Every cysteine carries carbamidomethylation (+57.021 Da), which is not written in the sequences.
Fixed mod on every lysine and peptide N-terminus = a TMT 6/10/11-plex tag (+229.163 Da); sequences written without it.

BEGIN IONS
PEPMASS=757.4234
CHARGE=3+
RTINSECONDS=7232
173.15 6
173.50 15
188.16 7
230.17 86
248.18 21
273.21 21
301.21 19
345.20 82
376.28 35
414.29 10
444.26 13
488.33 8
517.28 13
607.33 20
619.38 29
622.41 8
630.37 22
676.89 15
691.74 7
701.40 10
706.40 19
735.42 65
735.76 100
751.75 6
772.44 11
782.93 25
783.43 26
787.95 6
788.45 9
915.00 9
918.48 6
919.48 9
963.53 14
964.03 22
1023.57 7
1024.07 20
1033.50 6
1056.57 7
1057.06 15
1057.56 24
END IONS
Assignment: DVYVPDDKEEFVK, near certain, 99%
Molecular formula: C96[13C]12H167N18[15N]3O31
Calculated mass: 2269.2450 Da
Error: +1.5 ppm
Matched intensity: 48%
Bonds covered: 8 of 12
Precursor neutral mass: 2269.248 Da
Residues whose order the peaks leave open: P5-D6, K8-E10, F11-V12
Peaks accounted for:
376.28	y1
622.41	y3
619.38	y6²⁺
676.89	y7²⁺
782.93	y9²⁺
963.53	y12²⁺
345.20	b1
444.26	b2
607.33	b3
706.40	b4
918.48	b6
1033.50	b7
751.75	parent-NH3³⁺
230.17	cleaved tag
783.43	y9²⁺ 13C
964.03	y12²⁺ 13C

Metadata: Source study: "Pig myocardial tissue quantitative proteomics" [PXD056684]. The sample was prepared from Sus scrofa domesticus. Sample details: strain: Large White; material: myocardial tissue. Digestion protease: trypsin. Fragment spectra were generated by HCD and measured on Orbitrap Fusion.